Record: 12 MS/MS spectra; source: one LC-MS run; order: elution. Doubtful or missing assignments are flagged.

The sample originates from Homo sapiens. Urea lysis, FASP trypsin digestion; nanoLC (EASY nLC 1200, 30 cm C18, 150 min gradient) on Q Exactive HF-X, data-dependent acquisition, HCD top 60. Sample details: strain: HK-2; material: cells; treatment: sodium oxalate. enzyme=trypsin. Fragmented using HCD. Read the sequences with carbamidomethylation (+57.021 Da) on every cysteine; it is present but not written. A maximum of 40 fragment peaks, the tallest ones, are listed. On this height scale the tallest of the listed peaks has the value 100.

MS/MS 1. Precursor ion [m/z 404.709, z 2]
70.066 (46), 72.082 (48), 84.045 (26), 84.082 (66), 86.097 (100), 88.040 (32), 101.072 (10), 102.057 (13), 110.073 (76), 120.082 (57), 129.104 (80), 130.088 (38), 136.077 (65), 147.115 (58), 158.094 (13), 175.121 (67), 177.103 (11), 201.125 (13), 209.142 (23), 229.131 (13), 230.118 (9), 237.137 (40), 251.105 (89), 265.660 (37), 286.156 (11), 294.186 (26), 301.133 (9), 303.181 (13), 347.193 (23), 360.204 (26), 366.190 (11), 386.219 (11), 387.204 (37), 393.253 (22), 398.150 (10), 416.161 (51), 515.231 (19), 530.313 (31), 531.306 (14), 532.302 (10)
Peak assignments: no assignments
Peptide matches: unidentified

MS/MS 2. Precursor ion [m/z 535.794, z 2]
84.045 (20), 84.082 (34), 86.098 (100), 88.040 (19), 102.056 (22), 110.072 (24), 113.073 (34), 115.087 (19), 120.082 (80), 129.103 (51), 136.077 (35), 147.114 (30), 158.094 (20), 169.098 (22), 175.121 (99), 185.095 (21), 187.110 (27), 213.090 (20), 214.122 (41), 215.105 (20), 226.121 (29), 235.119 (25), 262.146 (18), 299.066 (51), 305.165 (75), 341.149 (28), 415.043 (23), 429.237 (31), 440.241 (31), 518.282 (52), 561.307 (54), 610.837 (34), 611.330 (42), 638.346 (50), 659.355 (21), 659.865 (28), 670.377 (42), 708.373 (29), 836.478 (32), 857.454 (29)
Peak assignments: no assignments
Peptide matches: unassigned

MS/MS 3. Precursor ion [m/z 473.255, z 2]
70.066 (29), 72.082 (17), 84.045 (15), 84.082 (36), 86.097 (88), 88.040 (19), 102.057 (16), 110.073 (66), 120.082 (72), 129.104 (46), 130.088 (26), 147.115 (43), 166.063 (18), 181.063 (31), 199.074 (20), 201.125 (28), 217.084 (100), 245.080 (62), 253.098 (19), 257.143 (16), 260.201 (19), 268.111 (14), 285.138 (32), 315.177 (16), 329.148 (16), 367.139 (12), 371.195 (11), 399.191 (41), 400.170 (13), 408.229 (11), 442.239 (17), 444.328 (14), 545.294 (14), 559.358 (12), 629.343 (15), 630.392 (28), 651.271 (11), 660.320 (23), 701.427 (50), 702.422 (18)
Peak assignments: no assignments
Peptide matches: unidentified

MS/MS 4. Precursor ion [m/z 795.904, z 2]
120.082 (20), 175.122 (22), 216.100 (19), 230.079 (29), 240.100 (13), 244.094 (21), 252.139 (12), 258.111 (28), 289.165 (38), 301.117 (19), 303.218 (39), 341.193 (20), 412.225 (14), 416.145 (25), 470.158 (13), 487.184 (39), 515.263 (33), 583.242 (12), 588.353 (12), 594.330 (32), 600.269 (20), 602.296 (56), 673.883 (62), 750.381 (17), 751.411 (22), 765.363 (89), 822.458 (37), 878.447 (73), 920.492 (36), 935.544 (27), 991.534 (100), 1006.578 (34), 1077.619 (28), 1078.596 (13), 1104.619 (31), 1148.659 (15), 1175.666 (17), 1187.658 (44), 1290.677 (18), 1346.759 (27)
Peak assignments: no assignments
Peptide matches: unknown

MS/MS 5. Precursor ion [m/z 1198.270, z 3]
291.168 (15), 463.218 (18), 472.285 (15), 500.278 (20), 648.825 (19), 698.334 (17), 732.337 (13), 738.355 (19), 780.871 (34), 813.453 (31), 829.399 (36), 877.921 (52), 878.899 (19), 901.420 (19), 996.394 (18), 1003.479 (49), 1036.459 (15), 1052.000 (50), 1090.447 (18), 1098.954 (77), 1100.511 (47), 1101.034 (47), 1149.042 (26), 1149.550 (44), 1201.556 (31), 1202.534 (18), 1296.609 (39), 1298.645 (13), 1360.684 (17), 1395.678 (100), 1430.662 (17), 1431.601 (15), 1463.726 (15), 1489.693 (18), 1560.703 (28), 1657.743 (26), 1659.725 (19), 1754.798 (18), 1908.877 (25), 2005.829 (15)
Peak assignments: no assignments
Peptide matches: unidentified

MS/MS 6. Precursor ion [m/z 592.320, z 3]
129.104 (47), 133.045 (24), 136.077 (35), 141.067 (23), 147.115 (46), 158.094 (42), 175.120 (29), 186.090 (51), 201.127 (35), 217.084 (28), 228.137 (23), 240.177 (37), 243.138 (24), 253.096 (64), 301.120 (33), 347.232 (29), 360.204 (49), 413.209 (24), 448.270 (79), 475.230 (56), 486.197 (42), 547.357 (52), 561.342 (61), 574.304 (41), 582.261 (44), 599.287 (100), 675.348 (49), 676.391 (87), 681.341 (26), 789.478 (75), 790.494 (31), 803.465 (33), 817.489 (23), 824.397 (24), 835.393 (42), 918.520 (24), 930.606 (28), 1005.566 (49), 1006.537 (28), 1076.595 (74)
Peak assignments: no assignments
Peptide matches: no confident match

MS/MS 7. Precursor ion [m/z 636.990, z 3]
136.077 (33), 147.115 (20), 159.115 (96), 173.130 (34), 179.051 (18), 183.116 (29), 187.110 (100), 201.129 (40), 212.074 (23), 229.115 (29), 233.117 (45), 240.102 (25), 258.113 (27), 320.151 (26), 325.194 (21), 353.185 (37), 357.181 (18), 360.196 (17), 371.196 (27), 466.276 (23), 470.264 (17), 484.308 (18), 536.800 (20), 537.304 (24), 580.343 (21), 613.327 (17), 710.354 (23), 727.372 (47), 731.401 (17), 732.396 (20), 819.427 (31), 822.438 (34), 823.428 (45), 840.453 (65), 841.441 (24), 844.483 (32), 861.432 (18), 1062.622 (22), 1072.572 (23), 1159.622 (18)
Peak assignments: no assignments
Peptide matches: unassigned

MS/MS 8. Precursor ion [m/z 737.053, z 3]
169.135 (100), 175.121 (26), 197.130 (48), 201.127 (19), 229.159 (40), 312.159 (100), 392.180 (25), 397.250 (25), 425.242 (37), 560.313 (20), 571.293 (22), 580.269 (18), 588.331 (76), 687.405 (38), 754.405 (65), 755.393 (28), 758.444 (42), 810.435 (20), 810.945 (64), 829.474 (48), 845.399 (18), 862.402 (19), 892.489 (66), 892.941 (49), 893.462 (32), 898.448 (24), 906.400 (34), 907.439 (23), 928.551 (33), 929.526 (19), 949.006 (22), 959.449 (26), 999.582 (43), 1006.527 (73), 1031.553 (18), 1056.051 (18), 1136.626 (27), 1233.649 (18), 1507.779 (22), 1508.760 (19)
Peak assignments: no assignments
Peptide matches: no reliable match

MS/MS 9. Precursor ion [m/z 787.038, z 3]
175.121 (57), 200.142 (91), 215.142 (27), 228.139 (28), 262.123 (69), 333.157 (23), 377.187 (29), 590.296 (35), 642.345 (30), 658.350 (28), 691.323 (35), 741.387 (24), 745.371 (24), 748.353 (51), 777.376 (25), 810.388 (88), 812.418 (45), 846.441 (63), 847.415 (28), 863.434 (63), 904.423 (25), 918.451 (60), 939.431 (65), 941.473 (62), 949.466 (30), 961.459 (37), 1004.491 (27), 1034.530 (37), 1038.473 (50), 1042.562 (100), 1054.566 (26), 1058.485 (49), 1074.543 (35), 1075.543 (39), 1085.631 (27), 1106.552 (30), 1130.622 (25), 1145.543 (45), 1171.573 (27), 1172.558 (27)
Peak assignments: no assignments
Peptide matches: no confident match

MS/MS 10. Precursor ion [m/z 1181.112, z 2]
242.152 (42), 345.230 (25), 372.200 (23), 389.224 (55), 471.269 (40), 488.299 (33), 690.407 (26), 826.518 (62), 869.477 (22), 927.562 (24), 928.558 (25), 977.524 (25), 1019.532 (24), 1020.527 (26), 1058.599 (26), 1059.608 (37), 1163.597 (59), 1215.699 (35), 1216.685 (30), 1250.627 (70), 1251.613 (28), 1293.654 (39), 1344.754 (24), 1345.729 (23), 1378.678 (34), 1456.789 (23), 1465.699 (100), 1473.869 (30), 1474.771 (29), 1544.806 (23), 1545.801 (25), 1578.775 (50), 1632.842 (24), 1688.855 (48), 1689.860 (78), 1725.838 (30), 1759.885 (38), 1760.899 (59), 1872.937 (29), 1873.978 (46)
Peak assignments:
  1293.654 y11
Peptide matches:
1. ILTFLESTYIPPSYISEMEK: low
2. ASEAEMVSAIKPPREEFLNSR: very low
More than one sequence is compatible with the scan.

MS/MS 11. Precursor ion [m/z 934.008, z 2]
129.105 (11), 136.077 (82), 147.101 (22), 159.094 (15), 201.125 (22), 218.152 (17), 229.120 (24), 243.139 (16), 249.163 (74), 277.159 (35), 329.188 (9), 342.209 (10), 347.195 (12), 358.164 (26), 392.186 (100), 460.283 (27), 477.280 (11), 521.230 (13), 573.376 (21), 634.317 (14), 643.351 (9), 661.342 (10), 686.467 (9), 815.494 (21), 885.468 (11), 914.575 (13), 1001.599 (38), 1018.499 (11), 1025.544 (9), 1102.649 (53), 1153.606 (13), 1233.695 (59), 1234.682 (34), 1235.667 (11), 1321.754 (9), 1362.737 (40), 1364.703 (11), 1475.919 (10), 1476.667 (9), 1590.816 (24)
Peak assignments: no assignments
Peptide matches: unknown

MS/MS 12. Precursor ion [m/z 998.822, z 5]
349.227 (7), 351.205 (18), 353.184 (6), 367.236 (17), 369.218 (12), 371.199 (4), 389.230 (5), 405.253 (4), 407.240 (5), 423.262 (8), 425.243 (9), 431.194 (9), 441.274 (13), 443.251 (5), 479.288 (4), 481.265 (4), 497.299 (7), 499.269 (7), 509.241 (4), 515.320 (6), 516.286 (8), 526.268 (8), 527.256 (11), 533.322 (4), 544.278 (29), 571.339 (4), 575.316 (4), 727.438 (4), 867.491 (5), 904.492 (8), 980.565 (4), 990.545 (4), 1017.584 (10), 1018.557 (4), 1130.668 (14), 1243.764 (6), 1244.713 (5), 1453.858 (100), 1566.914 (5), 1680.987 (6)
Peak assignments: no assignments
Peptide matches: no confident match